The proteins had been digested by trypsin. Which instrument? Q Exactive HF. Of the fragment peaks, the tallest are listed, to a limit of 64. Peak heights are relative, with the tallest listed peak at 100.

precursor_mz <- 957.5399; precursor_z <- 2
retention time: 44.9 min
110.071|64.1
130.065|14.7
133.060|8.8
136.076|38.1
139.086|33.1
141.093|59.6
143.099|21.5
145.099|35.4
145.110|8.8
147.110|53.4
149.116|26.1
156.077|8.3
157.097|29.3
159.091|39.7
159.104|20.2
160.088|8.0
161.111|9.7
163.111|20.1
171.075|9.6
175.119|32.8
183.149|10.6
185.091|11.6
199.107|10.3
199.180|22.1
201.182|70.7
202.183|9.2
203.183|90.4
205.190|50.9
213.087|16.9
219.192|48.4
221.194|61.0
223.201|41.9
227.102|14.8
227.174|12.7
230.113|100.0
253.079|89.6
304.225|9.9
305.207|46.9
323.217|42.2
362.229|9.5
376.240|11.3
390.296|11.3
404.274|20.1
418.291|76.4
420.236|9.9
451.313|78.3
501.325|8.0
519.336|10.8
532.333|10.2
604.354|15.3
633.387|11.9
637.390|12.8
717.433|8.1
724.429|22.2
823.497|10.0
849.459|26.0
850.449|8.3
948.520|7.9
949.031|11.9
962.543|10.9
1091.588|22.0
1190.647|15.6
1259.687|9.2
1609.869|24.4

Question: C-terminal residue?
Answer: Lysine (K)

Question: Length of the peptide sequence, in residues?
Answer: 11 residues long.

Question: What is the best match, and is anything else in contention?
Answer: (itraq8)-LTNTDLEVSWK(itraq8), probability 0.99

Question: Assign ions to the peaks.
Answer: 159.091 W immonium, 390.296 a1, 418.291 b1, 451.313 y1, 501.325 b2-H2O, 519.336 b2, 633.387 b3, 637.390 y2, 724.429 y3, 823.497 y4, 849.459 b5, 948.520 precursor-H2O++, 949.031 precursor-NH3++, 962.543 b6, 1091.588 b7, 1190.647 b8, 1259.687 b9-H2O

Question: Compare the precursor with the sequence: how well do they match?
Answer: The calculated m/z equals 957.5433; accordingly, the error equals -3.5 ppm.

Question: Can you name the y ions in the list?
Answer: y1, y2, y3 and y4.

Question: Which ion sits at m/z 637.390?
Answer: You are looking at y2 at m/z 637.390, which corresponds to the last 2 residues (WK), charge 1+.